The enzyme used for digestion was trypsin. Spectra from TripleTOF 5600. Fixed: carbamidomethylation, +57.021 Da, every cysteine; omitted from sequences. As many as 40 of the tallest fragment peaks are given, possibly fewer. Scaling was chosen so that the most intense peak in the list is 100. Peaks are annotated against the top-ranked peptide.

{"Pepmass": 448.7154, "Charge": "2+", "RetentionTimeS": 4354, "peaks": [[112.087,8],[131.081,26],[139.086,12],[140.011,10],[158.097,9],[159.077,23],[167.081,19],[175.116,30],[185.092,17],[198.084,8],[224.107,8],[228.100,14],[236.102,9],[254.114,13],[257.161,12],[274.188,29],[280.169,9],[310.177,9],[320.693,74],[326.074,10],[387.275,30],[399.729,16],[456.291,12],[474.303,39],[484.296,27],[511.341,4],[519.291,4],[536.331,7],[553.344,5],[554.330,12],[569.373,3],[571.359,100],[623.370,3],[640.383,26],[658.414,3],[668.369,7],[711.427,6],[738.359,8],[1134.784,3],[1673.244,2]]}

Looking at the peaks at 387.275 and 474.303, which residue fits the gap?
Observed 87.028, residue mass 87.032, matched to serine (S).

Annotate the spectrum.
  175.116 y1
  274.188 y2
  387.275 y3
  474.303 y4
  571.359 y5
  738.359 y6
  159.077 b2
  326.074 b3
  257.161 y2-17
  456.291 y4-18
  553.344 y5-18
  554.330 y5-17
  640.383 y6-98
  320.693 y6-98(2+)
  711.427 y7-98
  228.100 b3-98
  131.081 a2
  399.729 p-98(2+)
  167.081 int PS-18
  185.092 int PS
  112.087 imm R-17

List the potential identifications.
SAS[Phospho]PSLVR
Est. probability: 0.99

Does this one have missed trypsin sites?
None were missed.

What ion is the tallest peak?
Ion: y5. m/z: 571.359. Corresponds to the last 5 residues (PSLVR), charge 1+.